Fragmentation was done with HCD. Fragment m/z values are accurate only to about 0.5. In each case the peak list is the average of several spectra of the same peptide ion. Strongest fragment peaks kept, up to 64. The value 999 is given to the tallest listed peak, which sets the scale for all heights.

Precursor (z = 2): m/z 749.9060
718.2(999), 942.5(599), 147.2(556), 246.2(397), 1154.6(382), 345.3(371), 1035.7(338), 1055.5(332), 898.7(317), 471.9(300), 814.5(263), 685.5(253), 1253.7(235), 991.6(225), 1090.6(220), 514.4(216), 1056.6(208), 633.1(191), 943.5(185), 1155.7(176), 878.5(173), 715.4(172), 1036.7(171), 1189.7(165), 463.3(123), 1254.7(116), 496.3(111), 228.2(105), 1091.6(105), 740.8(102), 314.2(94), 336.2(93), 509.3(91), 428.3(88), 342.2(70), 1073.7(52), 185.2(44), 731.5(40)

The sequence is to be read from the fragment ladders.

The precursor has m/z 749.9060 and charge 2+, which gives a neutral mass of 1497.797 Da.

y series, read from the C-terminus, beginning at water plus a proton (19.018):
y1 147.2: +128.2 = K/Q
y2 246.2: +99.0 = V
y3 345.3: +99.1 = V
y? 685.5: +340.2 = an unassigned stretch
y? 898.7: +213.2 = tentatively G + R, or N + V, order unknown
y? 1035.7: +137.0 = H
What is left from the last y ion to MH+: 463.1 = an unassigned stretch

b ladder from the N-terminus, baseline proton = 1.007:
b? 336.2: +335.2 = an unassigned stretch
b? 715.4: +379.2 = an unassigned stretch
b? 814.5: +99.1 = V
b? 942.5: +128.0 = tentatively K/Q, or A + G, order unknown
b? 1055.5: +113.0 = L/I
b? 1154.6: +99.1 = V
b? 1253.7: +99.1 = V
Spacing between the final b ion and MH+ minus water: 227.1 = tentatively A + R, or K/Q + V, or L/I + N, order unknown

b 336.2 plus y 1035.7 differs from the neutral mass plus two protons by 127.9 = K/Q
b 715.4 plus y 898.7 differs from the neutral mass plus two protons by 114.3 = N

From these steps alone: [gap 335.2](K/Q)HNV[gap 128.0]LVVV(K/Q). L = Leu or Ile.

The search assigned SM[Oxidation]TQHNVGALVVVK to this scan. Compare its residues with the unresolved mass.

Gap 335.2 -> SM[Oxidation]T (335.115)
Gap 128.0 -> GA (128.059)
Peptide mass: 1497.797 Da (calculated).

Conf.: very high
Fragment ions: y1+ 147.2 | y2-H2O+ 228.2 | y2+ 246.2 | b3+ 336.2 | y3+ 345.3 | b9++ 471.9 | y12++ 633.1 | y7+ 685.5 | b6+ 715.4 | precursor-H2O++ 740.8 | b7+ 814.5 | y9+ 898.7 | b9+ 942.5 | b9+ 13C 943.5 | y10+ 1035.7 | y10+ 13C 1036.7 | b10+ 1055.5 | b10+ 13C 1056.6 | b11+ 1154.6 | b11+ 13C 1155.7 | b12+ 1253.7 | b12+ 13C 1254.7